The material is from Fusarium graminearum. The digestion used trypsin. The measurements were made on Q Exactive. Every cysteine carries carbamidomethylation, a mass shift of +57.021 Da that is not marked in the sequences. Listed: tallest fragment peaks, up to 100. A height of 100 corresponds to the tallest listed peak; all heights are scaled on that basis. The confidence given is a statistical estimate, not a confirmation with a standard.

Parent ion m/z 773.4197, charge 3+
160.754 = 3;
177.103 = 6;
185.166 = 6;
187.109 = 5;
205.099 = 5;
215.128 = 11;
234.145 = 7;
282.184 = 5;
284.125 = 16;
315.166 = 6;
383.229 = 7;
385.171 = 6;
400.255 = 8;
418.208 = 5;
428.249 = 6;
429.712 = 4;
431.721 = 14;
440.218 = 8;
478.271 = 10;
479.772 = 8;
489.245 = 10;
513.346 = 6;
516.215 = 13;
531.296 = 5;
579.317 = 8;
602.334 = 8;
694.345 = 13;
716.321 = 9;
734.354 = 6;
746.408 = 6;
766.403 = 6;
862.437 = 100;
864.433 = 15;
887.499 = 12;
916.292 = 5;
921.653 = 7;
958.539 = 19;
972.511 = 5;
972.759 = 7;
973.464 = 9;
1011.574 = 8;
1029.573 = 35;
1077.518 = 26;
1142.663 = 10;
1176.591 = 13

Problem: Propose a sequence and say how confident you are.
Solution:
#1 LGSGLIAGFAAAIVSQPADTMLSK (0.99)

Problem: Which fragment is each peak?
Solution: y8+ at 862.437; b12+ at 1029.573; y10+ at 1077.518; b11+ at 958.539; int. PAD at 284.125; y8++ at 431.721; y6+ at 694.345; y11+ at 1176.591; int. PADTM at 516.215; b10+ at 887.499; y4+ at 478.271; b13+ at 1142.663; y9-NH3+ at 973.464; b12-H2O+ at 1011.574; a5+ at 400.255; y5+ at 579.317; y2+ at 234.145; b4+ at 315.166; b5+ at 428.249; int. PADT at 385.171; int. GF-CO at 177.103; int. GF at 205.099; int. VS at 187.109

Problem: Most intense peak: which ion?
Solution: It is y8+ at m/z 862.437: the last 8 residues (PADTMLSK), charge 1+.

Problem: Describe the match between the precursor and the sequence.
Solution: The calculated m/z comes out at 773.4190, for an error of +0.9 ppm.